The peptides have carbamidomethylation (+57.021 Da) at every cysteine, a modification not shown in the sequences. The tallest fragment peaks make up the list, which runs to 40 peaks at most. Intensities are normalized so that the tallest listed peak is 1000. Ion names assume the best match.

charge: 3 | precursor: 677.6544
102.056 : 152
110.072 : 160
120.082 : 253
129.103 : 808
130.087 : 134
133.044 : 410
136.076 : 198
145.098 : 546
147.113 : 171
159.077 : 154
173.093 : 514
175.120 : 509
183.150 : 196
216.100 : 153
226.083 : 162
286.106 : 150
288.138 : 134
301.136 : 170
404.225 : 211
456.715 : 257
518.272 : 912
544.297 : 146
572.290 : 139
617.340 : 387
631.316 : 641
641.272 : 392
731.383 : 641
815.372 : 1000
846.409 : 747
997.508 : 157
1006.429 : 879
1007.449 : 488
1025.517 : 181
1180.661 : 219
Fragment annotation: 175.12 -> y1 +R, 404.23 -> y3 +TQ, 518.27 -> y4 +N, 617.34 -> y5 +V, 731.38 -> y6 +N, 846.41 -> y7 +D, 159.08 -> b2 +TG, 572.29 -> b5 +IYH, 815.37 -> b8 +GGE, 456.72 -> b9(2+) +P, 1025.52 -> b10 +L, 997.51 -> a10, 216.10 -> int. NT, 102.06 -> immonium E, 110.07 -> immonium H, 133.04 -> immonium C(cam), 136.08 -> immonium Y
Candidate: TGIYHGGEPLCDNVNTQR [strong, 90%]
Mods: only the fixed ones
Calculated monoisotopic mass: 2029.9276 Da
Bond coverage: 11 of 17
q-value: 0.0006
Source protein: Phosphatidylinositol 4,5-bisphosphate 3-kinase catalytic subunit alpha isoform (PIK3CA, P42336)
Position in protein: 358-375
Taxon: Homo sapiens
Neutral mass: 2029.941 Da
Order not fixed by the main ion series: T1-G2, I3-H5, G6-E8, T16-Q17

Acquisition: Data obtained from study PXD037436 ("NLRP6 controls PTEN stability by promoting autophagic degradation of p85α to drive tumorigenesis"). Species: Homo sapiens. Experimental condition: treatment: Flag-p85α plasmid transfection; extract: anti-Flag immunoprecipitation, SDS-PAGE in-gel digest. Digestion was done with trypsin. Which instrument and fragmentation? Q Exactive and HCD.